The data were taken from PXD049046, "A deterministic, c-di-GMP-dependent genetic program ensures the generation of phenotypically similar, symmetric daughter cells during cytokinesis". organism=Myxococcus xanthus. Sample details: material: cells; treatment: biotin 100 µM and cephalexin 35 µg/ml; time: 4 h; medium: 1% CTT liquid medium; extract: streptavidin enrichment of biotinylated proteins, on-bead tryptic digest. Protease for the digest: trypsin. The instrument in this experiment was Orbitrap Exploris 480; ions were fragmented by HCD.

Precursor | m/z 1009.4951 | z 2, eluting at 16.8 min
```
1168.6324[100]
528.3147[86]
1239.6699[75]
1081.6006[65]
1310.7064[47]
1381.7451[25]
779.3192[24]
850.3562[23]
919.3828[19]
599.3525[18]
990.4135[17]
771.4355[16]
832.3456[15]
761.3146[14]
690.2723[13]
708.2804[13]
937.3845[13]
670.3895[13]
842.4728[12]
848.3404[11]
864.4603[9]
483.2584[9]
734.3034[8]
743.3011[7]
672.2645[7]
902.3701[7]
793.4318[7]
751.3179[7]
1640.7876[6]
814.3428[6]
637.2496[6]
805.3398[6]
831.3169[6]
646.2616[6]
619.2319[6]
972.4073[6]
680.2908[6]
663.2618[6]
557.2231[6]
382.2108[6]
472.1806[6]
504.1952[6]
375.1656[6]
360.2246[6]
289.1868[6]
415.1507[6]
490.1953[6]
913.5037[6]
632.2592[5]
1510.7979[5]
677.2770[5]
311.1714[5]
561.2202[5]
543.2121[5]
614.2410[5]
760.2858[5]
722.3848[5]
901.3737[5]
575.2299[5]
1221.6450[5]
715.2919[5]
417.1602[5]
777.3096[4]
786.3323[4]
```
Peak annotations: y3 289.19, APAA internal 311.17, y4 360.22, b4-H2O 375.17, PAAAA internal 382.21, TDEA internal 417.16, PAATAA internal 483.26, b5-H2O 490.20, y6 528.31, y7 599.35, b6-H2O 619.23, b6 637.25, y8 670.39, a7 680.29, b7-H2O 690.27, b7 708.28, b8-H2O 761.31, y9 771.44, b8 779.32, b9-H2O 832.35, y10 842.47, b9 850.36, y11 913.50, b10-H2O 919.38, b10 937.38, b11-H2O 990.41, y13 1081.60, y14 1168.63, y15 1239.67, y16 1310.71, y17 1381.75, y18 1510.80
First choice: GFSTDEAAASAPAATAAPAAAAK
Confidence: very strong, 99%
Next best: none close
Formula: C86H136N24O32 | Monoisotopic mass: 2016.9752 Da | Precursor mass error: +0.2 ppm | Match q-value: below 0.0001 | Taxon: Myxococcus xanthus | Neutral mass: 2016.976 Da | Order not fixed by the main ion series: G1-D5, A11-P12, P18-A19, A21-K23